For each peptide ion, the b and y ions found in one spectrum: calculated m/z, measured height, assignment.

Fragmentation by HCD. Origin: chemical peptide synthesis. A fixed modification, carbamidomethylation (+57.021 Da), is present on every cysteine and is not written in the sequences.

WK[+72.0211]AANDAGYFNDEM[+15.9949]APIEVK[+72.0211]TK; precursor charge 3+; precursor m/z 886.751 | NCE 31
147.113 Th / 64 "y1+"
248.160 Th / 41 "y2+"
322.164 Th / 5 "b5++"
387.203 Th / 67 "b2+"
415.196 Th / 19 "b7++"
443.766 Th / 13 "y7++"
448.277 Th / 117 "y3+"
458.240 Th / 115 "b3+"
479.284 Th / 21 "y8++"
525.238 Th / 45 "b9++"
547.345 Th / 56 "y4+"
552.802 Th / 12 "y9++"
617.323 Th / 999 "y10++"
643.320 Th / 5 "b5+"
676.388 Th / 129 "y5+"
758.347 Th / 19 "b6+"
829.384 Th / 3 "b7+"
886.405 Th / 51 "b8+"
957.562 Th / 95 "y8+"
1008.467 Th / 6 "y17++"
1104.597 Th / 55 "y9+"
1233.640 Th / 528 "y10+"
1310.580 Th / 8 "b11+"
1348.667 Th / 24 "y11+"
1462.709 Th / 23 "y12+"

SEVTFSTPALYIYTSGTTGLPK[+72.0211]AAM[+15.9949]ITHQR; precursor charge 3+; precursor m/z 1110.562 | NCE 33
175.119 Th / 154 "y1+"
217.082 Th / 999 "b2+"
271.146 Th / 38 "y4++"
303.178 Th / 126 "y2+"
316.150 Th / 324 "b3+"
417.198 Th / 271 "b4+"
440.236 Th / 132 "y3+"
541.284 Th / 284 "y4+"
564.266 Th / 42 "b5+"
620.827 Th / 139 "y10++"
654.368 Th / 98 "y5+"
756.404 Th / 44 "y13++"
801.404 Th / 48 "y6+"
872.441 Th / 130 "y7+"
943.478 Th / 239 "y8+"
1011.010 Th / 167 "y18++"
1067.552 Th / 53 "y19++"
1143.594 Th / 56 "y9+"
1149.083 Th / 69 "y20++"
1240.647 Th / 905 "y10+"
1289.670 Th / 217 "y23++"
1353.731 Th / 94 "y11+"
1383.710 Th / 100 "y25++"
1410.752 Th / 234 "y12+"
1511.800 Th / 134 "y13+"
1612.848 Th / 71 "y14+"
1669.869 Th / 104 "y15+"
1756.901 Th / 78 "y16+"
1857.949 Th / 91 "y17+"

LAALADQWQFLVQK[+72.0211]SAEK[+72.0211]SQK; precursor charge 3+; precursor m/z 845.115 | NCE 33
147.113 Th / 323 "y1+"
181.605 Th / 115 "y3++"
185.128 Th / 441 "b2+"
256.166 Th / 450 "b3+"
275.171 Th / 105 "y2+"
362.203 Th / 403 "y3+"
369.250 Th / 102 "b4+"
440.287 Th / 73 "b5+"
525.277 Th / 58 "y8++"
555.314 Th / 81 "b6+"
562.320 Th / 303 "y4+"
589.307 Th / 54 "y9++"
683.372 Th / 189 "b7+"
691.362 Th / 214 "y5+"
762.399 Th / 376 "y6+"
849.431 Th / 999 "y7+"
869.452 Th / 141 "b8+"
997.510 Th / 274 "b9+"
1049.547 Th / 612 "y8+"
1144.579 Th / 290 "b10+"
1177.606 Th / 500 "y9+"
1257.663 Th / 78 "b11+"
1276.674 Th / 305 "y10+"
1389.758 Th / 129 "y11+"
1536.827 Th / 72 "y12+"

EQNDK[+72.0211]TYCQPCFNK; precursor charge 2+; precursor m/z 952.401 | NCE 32
147.113 Th / 504 "y1+"
258.108 Th / 879 "b2+"
261.156 Th / 999 "y2+"
372.151 Th / 49 "b3+"
408.224 Th / 851 "y3+"
477.202 Th / 19 "y7++"
487.178 Th / 524 "b4+"
687.294 Th / 68 "b5+"
709.316 Th / 446 "y10++"
1532.651 Th / 481 "y11+"
1646.694 Th / 83 "y12+"

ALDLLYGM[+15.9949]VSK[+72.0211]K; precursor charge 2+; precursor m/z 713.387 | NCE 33
147.113 Th / 177 "y1+"
185.128 Th / 293 "b2+"
300.155 Th / 999 "b3+"
347.229 Th / 241 "y2+"
413.239 Th / 418 "b4+"
434.261 Th / 187 "y3+"
507.270 Th / 54 "y8++"
526.324 Th / 54 "b5+"
533.329 Th / 55 "y4+"
640.334 Th / 54 "b11++"
680.365 Th / 69 "y5+"
737.386 Th / 372 "y6+"
900.450 Th / 559 "y7+"
1013.534 Th / 676 "y8+"
1126.618 Th / 178 "y9+"
1241.645 Th / 70 "y10+"

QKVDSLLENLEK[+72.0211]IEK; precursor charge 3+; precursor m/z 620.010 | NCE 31
147.113 Th / 426 "y1+"
236.132 Th / 5 "b4++"
257.161 Th / 40 "b2+"
276.155 Th / 374 "y2+"
295.181 Th / 35 "y4++"
336.190 Th / 94 "b6++"
356.229 Th / 139 "b3+"
359.703 Th / 17 "y5++"
389.239 Th / 323 "y3+"
392.732 Th / 84 "b7++"
416.245 Th / 113 "y6++"
457.253 Th / 32 "b8++"
471.256 Th / 92 "b4+"
473.266 Th / 69 "y7++"
514.275 Th / 48 "b9++"
537.787 Th / 7 "y8++"
558.288 Th / 167 "b5+"
570.817 Th / 48 "b10++"
589.356 Th / 508 "y4+"
671.372 Th / 444 "b6+"
718.398 Th / 999 "y5+"
735.396 Th / 29 "b12++"
784.456 Th / 149 "b7+"
831.482 Th / 457 "y6+"
856.459 Th / 10 "b14++"
913.499 Th / 116 "b8+"
945.525 Th / 699 "y7+"
1027.542 Th / 104 "b9+"
1074.568 Th / 451 "y8+"
1140.626 Th / 2 "b10+"
1187.652 Th / 59 "y9+"
1269.668 Th / 40 "b11+"
1469.785 Th / 3 "b12+"
1502.795 Th / 3 "y12+"

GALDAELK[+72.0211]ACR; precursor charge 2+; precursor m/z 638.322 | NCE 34
129.066 Th / 67 "b2+"
175.119 Th / 999 "y1+"
242.150 Th / 81 "b3+"
670.341 Th / 50 "b7+"
919.467 Th / 61 "y7+"
941.494 Th / 64 "b9+"

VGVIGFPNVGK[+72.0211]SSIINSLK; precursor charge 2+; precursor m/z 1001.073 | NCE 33
147.113 Th / 233 "y1+"
157.097 Th / 81 "b2+"
256.166 Th / 219 "b3+"
260.197 Th / 48 "y2+"
347.229 Th / 62 "y3+"
461.272 Th / 151 "y4+"
573.340 Th / 59 "b6+"
574.356 Th / 155 "y5+"
687.440 Th / 47 "y6+"
714.906 Th / 283 "y13++"
774.472 Th / 52 "y7+"
861.504 Th / 214 "y8+"
1061.620 Th / 77 "y9+"
1118.642 Th / 442 "y10+"
1217.710 Th / 104 "y11+"
1428.806 Th / 999 "y13+"
1575.874 Th / 83 "y14+"
1632.896 Th / 129 "y15+"

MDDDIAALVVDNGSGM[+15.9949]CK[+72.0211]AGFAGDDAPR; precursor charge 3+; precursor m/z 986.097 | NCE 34
175.119 Th / 108 "y1+"
272.172 Th / 357 "y2+"
343.209 Th / 458 "y3+"
458.236 Th / 278 "y4+"
573.263 Th / 73 "y5+"
630.284 Th / 518 "y6+"
701.321 Th / 533 "y7+"
848.390 Th / 240 "y8+"
905.411 Th / 999 "y9+"
976.448 Th / 636 "y10+"
1176.564 Th / 125 "y11+"
1540.652 Th / 18 "y14+"
1684.705 Th / 13 "y16+"